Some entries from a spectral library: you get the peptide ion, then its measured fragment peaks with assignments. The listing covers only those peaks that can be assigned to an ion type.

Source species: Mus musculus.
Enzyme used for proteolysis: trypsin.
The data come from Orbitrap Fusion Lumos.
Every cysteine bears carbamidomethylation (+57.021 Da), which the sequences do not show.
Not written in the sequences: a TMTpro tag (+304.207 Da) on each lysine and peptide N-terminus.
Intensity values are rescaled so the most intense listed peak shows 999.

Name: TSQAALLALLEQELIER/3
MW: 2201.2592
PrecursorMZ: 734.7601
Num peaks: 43
157.133 20 int(AL-CO)
158.092 16 y1-NH3
175.119 119 y1
185.128 45 int(AL)
199.180 42 int(LL-CO)
215.139 17 int(LE-CO)
227.175 35 int(LL)
240.097 37 int(EQ-H2O)
243.134 32 int(LE)
258.108 32 int(EQ)
287.135 20 y2-NH3
298.212 17 int(ALL)
304.161 53 y2
305.214 64 whole tag
356.217 14 int(LLE)
369.140 26 int(EQE-H2O)
371.192 32 int(LEQ)
387.150 17 int(EQE)
406.262 44 b1
417.246 72 y3
475.282 16 b2-H2O
493.294 17 b2
500.235 27 int(LEQE)
530.329 91 y4
593.358 15 a3
603.341 14 b3-H2O
621.352 236 b3
659.372 61 y5
692.389 589 b4
763.426 999 b5
770.404 48 y6-NH3
787.430 145 y6
848.517 20 a6
876.510 341 b6
898.460 51 y7-H2O
916.472 278 y7
989.594 185 b7
1012.532 13 y8-NH3
1029.556 279 y8
1060.630 81 b8
1142.640 179 y9
1213.677 201 y10
1326.760 76 y11
ID confidence: 99%

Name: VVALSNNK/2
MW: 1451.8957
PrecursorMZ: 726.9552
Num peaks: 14
305.214 702 whole tag
376.288 550 a1
404.282 999 b1
451.319 279 y1
475.357 86 a2
503.351 425 b2
565.362 205 y2
574.388 523 b3
679.404 146 y3
687.472 167 b4
766.439 185 y4
879.520 170 y5
950.556 111 y6
1049.623 104 y7
ID confidence: 99%

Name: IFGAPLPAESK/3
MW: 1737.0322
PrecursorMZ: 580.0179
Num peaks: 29
120.081 60 immonium F
141.102 143 int(AP-CO)
169.097 173 int(AP)
183.149 57 int(PL-CO)
201.087 11 int(AE)
211.144 31 int(PL)
226.118 32 int(GAP)
269.680 13 y2^2
298.140 91 int(PAE)
305.214 183 whole tag
385.171 16 int(PAES)
390.303 110 a1
418.298 263 b1
451.320 526 y1
520.343 14 y2-H2O
538.352 323 y2
565.366 117 b2
622.388 454 b3
649.384 77 y3-H2O
665.430 167 a4
667.394 275 y3
693.425 999 b4
720.421 15 y4-H2O
738.431 257 y4
790.477 77 b5
817.472 31 y5-H2O
835.483 373 y5
875.566 88 a6
903.561 188 b6
ID confidence: 99%

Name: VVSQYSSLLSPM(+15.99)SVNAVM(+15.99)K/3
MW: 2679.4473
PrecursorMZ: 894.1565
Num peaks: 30
136.075 687 immonium Y
305.214 589 whole tag
314.116 108 int(SPM(+15.99)-H2O)
332.127 67 int(SPM(+15.99))
376.288 172 a1
404.283 392 b1
419.161 67 int(SPM(+15.99)S)
441.758 90 y5^2
451.319 619 y1
503.351 670 b2
534.356 357 y2-CH4SO
590.383 208 b3
598.355 203 y2
633.425 244 y3-CH4SO
697.424 79 y3
700.432 234 b4-H2O
704.461 186 y4-CH4SO
718.441 999 b4
768.461 88 y4
818.504 281 y5-CH4SO
853.507 82 a5
881.505 150 b5
882.506 246 y5
968.535 118 b6
1027.571 73 a7
1037.555 461 b7-H2O
1055.567 444 b7
1150.641 97 b8-H2O
1168.653 74 b8
1281.736 83 b9
ID confidence: 99%

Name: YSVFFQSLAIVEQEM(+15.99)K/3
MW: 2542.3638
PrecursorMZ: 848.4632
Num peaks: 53
120.080 390 immonium F
136.075 44 immonium Y
157.133 18 int(LA-CO)
173.128 27 int(SL-CO)
185.128 27 int(LA)
198.087 82 int(QS-H2O)
201.123 47 int(SL)
216.097 20 int(QS)
229.118 23 int(VE)
240.097 37 int(EQ-H2O)
258.107 26 int(EQ)
267.149 28 int(FF-CO)
272.160 23 int(SLA)
276.134 100 int(FQ)
295.144 35 int(FF)
305.214 118 whole tag
345.155 121 int(FQS-H2O)
363.166 24 int(FQS)
419.226 19 y4-H2O^2
423.202 23 int(FFQ)
440.283 20 a1
451.319 268 y1
468.277 83 b1
534.356 130 y2-CH4SO
537.299 20 b2-H2O
542.290 36 y6^2
555.309 113 b2
598.354 89 y2
626.383 53 a3
636.367 78 b3-H2O
654.377 418 b3
663.399 108 y3-CH4SO
709.386 17 y3-H2O
727.397 80 y3
773.449 61 a4
791.457 70 y4-CH4SO
801.445 999 b4
838.429 26 y4-NH3
855.458 73 y4
920.504 113 y5-CH4SO
948.513 460 b5
984.497 51 y5
1019.567 90 y6-CH4SO
1048.578 18 a6
1076.571 106 b6
1083.565 32 y6
1132.650 25 y7-CH4SO
1145.592 501 b7-H2O
1163.603 231 b7
1203.688 18 y8-CH4SO
1258.676 90 b8-H2O
1276.685 36 b8
1347.723 68 b9
ID confidence: 99%

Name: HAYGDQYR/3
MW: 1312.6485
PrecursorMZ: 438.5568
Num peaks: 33
110.071 576 immonium H
112.087 36 immonium R-NH3
136.076 999 immonium Y
158.092 208 y1-NH3
173.056 51 int(GD)
175.119 337 y1
193.097 28 int(YG-CO)
207.113 144 int(AY-CO)
221.092 41 int(YG)
221.640 947 b1^2
235.108 34 int(AY)
244.093 60 int(DQ)
257.157 84 b2^2
301.114 122 int(GDQ)
305.214 516 whole tag
321.156 182 y2-NH3
336.119 71 int(YGD)
338.182 103 y2
414.279 457 a1
442.273 951 b1
448.231 70 y3-H2O
449.214 118 y3-NH3
464.178 64 int(YGDQ)
466.241 664 y3
485.316 66 a2
513.311 227 b2
564.241 40 y4-NH3
581.268 102 y4
621.263 57 y5-NH3
638.289 724 y5
784.326 39 y6-NH3
801.352 445 y6
872.389 283 y7
ID confidence: 99%